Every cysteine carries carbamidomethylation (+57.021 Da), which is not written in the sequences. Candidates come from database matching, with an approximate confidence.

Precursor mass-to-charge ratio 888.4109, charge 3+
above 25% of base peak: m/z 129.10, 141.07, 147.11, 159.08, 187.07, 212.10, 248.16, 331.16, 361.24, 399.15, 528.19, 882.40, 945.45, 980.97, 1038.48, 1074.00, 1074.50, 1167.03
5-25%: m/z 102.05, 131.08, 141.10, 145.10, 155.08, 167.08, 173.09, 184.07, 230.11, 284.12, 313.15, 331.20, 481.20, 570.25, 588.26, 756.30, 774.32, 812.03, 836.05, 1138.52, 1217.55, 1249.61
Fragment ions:
147.11	y1
248.16	y2
361.24	y3
1249.61	y12
945.45	y18++
980.97	y19++
1038.48	y20++
1074.00	y21++
1138.52	y22++
1167.03	y23++
1217.55	y24++
812.03	y24+++
159.08	b2
230.11	b3
331.16	b4
588.26	b7
774.32	b9
129.10	y1-H2O
141.07	b2-H2O
212.10	b3-H2O
313.15	b4-H2O
570.25	b7-H2O
131.08	a2
882.40	precursor-H2O+++
145.10	int(TA-CO)
155.08	int(TA-H2O)
173.09	int(TA)
187.07	int(GE)
284.12	int(DAP)
399.15	int(PADD)
528.19	int(PADDE)
102.05	immonium E
1074.50	y21++ iso1
Possible identities:
* GTATGEADAPADDEIDKASGDDTVLTK	90%
Modified residues: none | Monoisotopic mass: 2662.2093 Da | Precursor error: +0.6 ppm | Matched intensity: 90% | Bond coverage: 12 of 26 | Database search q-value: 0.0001 | Taxon: Brugia malayi | Observed mass: 2662.211 Da | Stretches of unproven order: G1-T2, P10-I15, D16-V24

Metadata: Derived from Brugia malayi. Sample details: material: whole worms; time: adult male; treatment: PNGase F deglycosylation in 18O water; extract: total tryptic peptides (no enrichment). The protease here was trypsin. Spectra from Q Exactive.